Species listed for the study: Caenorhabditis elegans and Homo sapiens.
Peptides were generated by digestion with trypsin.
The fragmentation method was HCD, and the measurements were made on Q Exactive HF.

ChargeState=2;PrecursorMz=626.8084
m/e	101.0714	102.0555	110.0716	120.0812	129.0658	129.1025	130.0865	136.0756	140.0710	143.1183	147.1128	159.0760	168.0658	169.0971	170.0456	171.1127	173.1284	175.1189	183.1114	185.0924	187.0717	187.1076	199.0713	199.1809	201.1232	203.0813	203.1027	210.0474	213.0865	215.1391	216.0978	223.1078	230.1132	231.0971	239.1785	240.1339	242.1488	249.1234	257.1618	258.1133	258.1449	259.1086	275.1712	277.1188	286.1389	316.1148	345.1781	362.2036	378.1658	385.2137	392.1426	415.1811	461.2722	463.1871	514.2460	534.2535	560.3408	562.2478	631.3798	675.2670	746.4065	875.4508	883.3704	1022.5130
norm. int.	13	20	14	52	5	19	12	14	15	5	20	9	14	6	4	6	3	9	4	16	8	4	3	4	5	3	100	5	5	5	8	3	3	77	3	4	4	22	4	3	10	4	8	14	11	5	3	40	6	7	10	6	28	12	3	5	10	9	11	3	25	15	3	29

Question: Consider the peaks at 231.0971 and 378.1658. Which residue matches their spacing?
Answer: The peaks are 147.0687 apart, matching phenylalanine (F) with residue mass 147.0684.

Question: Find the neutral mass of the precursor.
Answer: Multiplying (m/z − 1.00728) by 2 gives a neutral mass of 1251.602 Da.

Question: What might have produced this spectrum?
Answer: TEFEDAVVSQK, probability 0.99

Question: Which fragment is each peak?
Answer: y1+ = 147.11; y2+ = 275.17; y3+ = 362.20; y4+ = 461.27; y5+ = 560.34; y6+ = 631.38; y7+ = 746.41; y8+ = 875.45; y9+ = 1022.51; b2+ = 231.10; b3+ = 378.17; y1-H2O+ = 129.10; y1-NH3+ = 130.09; y2-H2O+ = 257.16; y2-NH3+ = 258.14; y3-NH3+ = 345.18; b2-H2O+ = 213.09; b6-H2O+ = 675.27; a2+ = 203.10; int(AV-CO) = 143.12; int(DA-CO) = 159.08; int(VS-H2O) = 169.10; int(AV) = 171.11; int(DA) = 187.07; int(VS) = 187.11; int(SQ) = 216.10; int(EF-CO) = 249.12; int(EF-H2O) = 259.11; int(EF) = 277.12; int(DAV) = 286.14; int(EDA) = 316.11; int(FED) = 392.14; int(EDAV) = 415.18; Q immonium = 101.07; E immonium = 102.06; F immonium = 120.08

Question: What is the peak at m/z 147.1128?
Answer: Identity of m/z 147.1128: y1+ - the last residue (K), charge 1+.

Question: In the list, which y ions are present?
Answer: y1, y2, y3, y4, y5, y6, y7, y8 and y9.

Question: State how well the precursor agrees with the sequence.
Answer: Theoretical m/z = 626.8064, thus error = +3.2 ppm.

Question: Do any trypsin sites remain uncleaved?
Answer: None were missed.